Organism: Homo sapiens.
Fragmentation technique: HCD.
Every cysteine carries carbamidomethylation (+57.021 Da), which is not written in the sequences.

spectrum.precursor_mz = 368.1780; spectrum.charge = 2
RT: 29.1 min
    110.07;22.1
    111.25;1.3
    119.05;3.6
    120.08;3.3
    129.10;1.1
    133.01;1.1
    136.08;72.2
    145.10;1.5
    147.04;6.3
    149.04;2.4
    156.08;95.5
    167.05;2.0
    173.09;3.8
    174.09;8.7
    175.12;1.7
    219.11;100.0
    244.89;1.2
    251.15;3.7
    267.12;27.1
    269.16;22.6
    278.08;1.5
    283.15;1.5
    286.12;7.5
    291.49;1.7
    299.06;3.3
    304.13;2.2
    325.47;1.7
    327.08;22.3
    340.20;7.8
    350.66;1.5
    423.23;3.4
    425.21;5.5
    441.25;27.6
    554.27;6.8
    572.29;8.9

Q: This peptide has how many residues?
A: 6 amino acid residues.

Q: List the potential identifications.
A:
* YMTALH [very high]

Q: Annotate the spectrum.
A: 156.08: y1; 269.16: y2; 340.20: y3; 441.25: y4; 572.29: y5; 251.15: y2-H2O; 423.23: y4-H2O; 554.27: y5-H2O; 267.12: a2; 145.10: internal TA-CO; 173.09: internal TA; 286.12: internal MTA-H2O; 304.13: internal MTA; 110.07: Imm-H; 136.08: Imm-Y

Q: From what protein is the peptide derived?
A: Serine/threonine-protein kinase PLK4 (PLK4, O00444), residues 545 to 550.